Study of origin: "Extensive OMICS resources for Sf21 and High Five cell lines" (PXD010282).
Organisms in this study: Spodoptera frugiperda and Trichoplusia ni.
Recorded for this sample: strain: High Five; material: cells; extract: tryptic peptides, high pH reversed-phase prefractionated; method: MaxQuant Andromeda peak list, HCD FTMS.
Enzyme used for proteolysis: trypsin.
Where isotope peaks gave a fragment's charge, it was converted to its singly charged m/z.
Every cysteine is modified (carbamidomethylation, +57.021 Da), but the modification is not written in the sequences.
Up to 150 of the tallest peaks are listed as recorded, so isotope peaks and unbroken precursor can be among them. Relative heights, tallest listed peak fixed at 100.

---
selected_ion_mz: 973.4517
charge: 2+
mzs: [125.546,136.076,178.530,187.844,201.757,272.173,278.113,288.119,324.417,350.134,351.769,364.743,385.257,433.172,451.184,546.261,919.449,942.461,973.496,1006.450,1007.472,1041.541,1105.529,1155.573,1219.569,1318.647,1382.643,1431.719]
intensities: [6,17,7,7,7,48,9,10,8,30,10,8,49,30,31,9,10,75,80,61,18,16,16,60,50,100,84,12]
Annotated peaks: 136.076 -> imm(Y), 272.173 -> y2, 278.113 -> int(YN), 288.119 -> int(GET), 350.134 -> b3, 385.257 -> y3, 433.172 -> b4-H2O, 451.184 -> b4, 546.261 -> b5-H2O, 942.461 -> y9-CH4SO, 1006.450 -> y9, 1105.529 -> y10, 1155.573 -> y11-CH4SO, 1219.569 -> y11, 1318.647 -> y12-CH4SO, 1382.643 -> y12, 1431.719 -> y13-CH4SO
What it could be:
* YGETIYNVSNTM[Oxidation]GDIPR | 99%
PTMs: oxidation on M12
Calculated monoisotopic mass: 1944.8887 Da
Matched intensity: 80%
Bonds covered: 8 of 16
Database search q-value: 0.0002
Order not fixed by the main ion series: Y1-E3, S9-D14, P16-R17